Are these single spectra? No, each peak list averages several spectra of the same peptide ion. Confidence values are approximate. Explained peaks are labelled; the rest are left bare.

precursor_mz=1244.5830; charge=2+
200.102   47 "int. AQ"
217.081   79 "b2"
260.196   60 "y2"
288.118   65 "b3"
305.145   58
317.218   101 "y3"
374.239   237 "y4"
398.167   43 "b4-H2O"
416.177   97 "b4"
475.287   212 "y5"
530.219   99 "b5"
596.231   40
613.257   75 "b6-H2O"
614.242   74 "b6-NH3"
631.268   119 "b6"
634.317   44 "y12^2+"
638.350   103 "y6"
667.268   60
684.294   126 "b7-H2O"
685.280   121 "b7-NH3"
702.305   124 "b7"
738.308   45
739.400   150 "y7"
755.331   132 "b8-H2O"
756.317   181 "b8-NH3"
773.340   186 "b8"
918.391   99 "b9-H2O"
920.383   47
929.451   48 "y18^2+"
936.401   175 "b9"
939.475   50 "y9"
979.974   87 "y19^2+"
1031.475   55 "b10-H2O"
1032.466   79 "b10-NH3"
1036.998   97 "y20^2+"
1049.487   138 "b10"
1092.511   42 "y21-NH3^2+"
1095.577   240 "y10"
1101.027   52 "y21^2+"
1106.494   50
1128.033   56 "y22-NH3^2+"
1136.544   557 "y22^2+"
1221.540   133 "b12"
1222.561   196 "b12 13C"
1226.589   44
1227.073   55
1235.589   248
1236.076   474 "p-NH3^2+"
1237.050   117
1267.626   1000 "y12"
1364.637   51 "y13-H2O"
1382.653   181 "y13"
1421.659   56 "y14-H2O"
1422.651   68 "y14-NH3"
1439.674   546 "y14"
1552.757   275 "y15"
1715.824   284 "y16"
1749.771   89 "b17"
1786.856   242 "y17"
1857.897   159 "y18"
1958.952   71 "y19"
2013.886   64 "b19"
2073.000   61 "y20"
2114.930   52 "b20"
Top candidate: TDAQNTAAYIGN(deam)GDRAETYTGGLK
Match confidence: 99%
Not ruled out: n/a
Modified residues: deamidation on N12
Formula: C104H162N30O41
Theoretical neutral mass: 2487.1514 Da
Matched intensity: 92%
Bonds covered: 19 of 23
Organism: Escherichia coli

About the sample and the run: The sample was prepared from Escherichia coli. Fragmentation | HCD.